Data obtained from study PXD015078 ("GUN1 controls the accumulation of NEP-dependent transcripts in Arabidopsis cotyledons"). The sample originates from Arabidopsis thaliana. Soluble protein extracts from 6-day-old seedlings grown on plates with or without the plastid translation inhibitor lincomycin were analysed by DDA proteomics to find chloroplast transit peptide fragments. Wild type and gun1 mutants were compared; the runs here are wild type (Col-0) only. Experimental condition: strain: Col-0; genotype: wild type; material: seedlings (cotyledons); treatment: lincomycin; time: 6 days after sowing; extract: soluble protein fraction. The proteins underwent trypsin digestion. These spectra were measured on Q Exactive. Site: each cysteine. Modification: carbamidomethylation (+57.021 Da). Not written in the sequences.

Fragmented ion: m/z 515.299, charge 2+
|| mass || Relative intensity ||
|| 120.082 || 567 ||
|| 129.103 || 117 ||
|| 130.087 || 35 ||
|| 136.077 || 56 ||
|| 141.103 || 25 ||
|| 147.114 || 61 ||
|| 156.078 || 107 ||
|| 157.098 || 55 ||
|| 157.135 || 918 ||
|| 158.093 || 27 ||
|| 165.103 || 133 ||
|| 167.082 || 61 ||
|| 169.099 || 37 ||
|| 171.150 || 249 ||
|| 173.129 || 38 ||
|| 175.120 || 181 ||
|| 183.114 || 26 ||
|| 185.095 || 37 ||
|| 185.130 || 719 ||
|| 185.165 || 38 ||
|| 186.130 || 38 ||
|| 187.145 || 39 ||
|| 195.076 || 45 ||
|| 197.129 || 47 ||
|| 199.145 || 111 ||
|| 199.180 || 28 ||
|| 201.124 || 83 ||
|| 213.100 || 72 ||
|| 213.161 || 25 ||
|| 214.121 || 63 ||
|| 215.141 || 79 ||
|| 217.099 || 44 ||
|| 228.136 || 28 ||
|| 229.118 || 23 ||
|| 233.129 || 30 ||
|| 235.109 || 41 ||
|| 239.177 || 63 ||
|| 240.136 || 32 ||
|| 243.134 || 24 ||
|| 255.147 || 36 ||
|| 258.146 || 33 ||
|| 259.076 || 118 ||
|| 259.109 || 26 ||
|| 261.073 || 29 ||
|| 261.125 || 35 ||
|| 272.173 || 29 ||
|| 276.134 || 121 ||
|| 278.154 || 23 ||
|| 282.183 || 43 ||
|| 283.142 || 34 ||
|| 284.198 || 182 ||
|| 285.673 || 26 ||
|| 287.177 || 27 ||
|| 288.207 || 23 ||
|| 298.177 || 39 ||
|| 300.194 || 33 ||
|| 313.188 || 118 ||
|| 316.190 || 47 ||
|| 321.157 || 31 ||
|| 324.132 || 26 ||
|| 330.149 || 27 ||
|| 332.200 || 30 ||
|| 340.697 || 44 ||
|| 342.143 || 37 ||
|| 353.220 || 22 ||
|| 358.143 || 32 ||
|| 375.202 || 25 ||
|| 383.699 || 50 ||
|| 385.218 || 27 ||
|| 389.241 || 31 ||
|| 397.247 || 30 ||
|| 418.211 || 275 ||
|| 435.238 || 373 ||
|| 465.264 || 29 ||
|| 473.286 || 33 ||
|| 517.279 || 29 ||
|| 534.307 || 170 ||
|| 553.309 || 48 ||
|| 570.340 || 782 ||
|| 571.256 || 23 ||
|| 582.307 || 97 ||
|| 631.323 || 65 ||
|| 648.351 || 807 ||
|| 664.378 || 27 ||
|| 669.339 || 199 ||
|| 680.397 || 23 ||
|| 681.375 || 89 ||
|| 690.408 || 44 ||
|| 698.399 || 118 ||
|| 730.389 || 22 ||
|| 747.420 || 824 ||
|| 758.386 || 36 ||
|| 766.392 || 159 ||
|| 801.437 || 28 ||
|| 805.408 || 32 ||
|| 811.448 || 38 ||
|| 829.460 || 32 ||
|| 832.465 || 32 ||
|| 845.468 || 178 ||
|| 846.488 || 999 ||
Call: ALFQPANLR (99%)
Chemical formula: C47H76N14O12
Monoisotopic mass: 1028.5767 Da
Bonds covered: 6 of 8
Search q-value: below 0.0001
Measured neutral mass: 1028.583 Da
Order not fixed by the main ion series: A1-L2, A6-N7
Assigned peaks:
- 120.08: immonium F
- 157.14: a2
- 158.09: y1-17
- 175.12: y1
- 185.13: b2
- 283.14: int(PAN)
- 285.67: y5^2
- 288.21: y2
- 332.20: b3
- 385.22: y3-17
- 473.29: y4
- 553.31: y5-17
- 570.34: y5
- 681.38: y6-17
- 698.40: y6
- 845.47: y7